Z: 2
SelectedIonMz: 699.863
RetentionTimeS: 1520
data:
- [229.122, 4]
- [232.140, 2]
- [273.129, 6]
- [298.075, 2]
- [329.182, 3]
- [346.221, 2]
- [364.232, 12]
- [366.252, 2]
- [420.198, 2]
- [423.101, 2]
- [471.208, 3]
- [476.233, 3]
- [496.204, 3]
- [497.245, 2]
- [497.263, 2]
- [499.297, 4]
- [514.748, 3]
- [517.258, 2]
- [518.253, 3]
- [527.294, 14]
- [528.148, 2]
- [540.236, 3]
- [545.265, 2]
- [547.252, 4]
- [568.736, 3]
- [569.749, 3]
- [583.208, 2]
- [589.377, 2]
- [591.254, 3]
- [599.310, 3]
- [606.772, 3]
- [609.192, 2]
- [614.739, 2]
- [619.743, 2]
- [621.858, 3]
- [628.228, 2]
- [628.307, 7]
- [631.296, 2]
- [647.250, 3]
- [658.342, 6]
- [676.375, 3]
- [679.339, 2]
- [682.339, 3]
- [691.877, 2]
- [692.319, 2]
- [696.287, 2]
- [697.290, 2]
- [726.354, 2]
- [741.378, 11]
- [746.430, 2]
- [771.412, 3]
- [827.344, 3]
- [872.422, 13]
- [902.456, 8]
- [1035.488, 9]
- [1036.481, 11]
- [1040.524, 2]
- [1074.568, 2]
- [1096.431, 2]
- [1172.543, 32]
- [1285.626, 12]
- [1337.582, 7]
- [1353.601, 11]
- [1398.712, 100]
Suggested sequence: LLHYMIMHQGR
Confidence: 99%
Modifications: none
Intensity explained: 62%
Backbone bonds with an ion: 8 of 10
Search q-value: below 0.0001
Protein's organism: Caulobacter vibrioides
Neutral mass: 1397.711 Da
Stretches of unproven order: H8-Q9, G10-R11
Assigned peaks: 1398.712 = prec, 1172.543 = y9, 527.294 = b4, 872.422 = y7, 364.232 = b3, 1285.626 = y10, 741.378 = y6, 1035.488 = y8, 902.456 = b7, 628.307 = y5, 658.342 = b5, 771.412 = b6, 518.253 = y8++, 232.140 = y2, 497.263 = y4, 346.221 = b3-H2O

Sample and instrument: The sample under study is from Caulobacter vibrioides NA1000. Sample conditions: strain: NA1000; medium: PYE. Proteins were cut into peptides with trypsin. These spectra were measured on timsTOF Pro.